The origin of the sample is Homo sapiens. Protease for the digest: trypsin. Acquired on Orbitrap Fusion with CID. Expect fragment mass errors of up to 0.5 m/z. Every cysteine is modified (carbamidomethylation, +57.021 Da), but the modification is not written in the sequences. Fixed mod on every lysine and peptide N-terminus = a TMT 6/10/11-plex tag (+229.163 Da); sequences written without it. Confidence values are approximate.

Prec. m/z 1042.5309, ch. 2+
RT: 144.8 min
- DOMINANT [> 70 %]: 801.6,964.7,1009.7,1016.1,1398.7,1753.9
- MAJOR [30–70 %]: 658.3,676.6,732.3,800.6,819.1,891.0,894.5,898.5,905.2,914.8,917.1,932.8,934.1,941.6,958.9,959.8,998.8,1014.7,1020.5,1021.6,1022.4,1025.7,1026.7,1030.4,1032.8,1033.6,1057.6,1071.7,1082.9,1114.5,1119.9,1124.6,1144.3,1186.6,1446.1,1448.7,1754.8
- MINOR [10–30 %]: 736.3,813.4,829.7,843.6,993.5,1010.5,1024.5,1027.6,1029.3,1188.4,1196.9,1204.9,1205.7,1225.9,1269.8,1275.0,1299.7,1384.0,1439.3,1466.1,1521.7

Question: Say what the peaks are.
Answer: 736.3 y5, 894.5 y7 +SA, 1057.6 y8 +Y, 1186.6 y9 +E, 1299.7 y10 +I, 1398.7 y11 +V, 1753.9 y14 +PEE, 898.5 b6, 1033.6 p-H2O²⁺, 1754.8 y14 iso1

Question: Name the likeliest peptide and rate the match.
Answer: TPEEVIEYSAVFWER (0.99)